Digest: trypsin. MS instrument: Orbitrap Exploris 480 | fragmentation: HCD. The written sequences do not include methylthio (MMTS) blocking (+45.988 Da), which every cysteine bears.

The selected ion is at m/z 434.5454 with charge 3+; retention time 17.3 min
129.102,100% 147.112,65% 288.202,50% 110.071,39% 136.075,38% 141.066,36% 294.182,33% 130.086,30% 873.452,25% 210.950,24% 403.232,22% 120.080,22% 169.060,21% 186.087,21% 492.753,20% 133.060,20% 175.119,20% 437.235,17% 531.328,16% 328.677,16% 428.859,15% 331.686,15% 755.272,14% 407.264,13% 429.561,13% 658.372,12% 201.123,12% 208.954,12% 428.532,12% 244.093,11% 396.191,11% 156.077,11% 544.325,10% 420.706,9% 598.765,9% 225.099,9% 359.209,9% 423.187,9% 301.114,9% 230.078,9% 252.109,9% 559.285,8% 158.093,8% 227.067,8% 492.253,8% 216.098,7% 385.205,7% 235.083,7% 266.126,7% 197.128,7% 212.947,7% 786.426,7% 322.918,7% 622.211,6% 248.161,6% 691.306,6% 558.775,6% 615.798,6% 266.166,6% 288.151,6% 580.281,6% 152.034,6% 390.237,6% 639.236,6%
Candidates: {"ANDQSQNHLFK": "almost certain, 99%"}
Modified residues: none; Elemental formula: C55H84N18O19; Theoretical neutral mass: 1300.6160 Da; Mass error: -1.3 ppm; Bonds covered: 10 of 10; Residues the ladder does not order: none
Peak annotations: 110.071 -> immonium H | 120.080 -> immonium F | 129.102 -> y1-H2O | 130.086 -> y1-NH3 | 147.112 -> y1 | 158.093 -> a2 | 169.060 -> b2-NH3 | 186.087 -> b2 | 294.182 -> y2 | 301.114 -> b3 | 385.205 -> y6-NH3++ | 390.237 -> y3-NH3 | 407.264 -> y3 | 437.235 -> y7++ | 492.253 -> y8-H2O++ | 492.753 -> y8-NH3++ | 544.325 -> y4 | 558.775 -> y9++ | 615.798 -> y10++ | 658.372 -> y5 | 786.426 -> y6 | 873.452 -> y7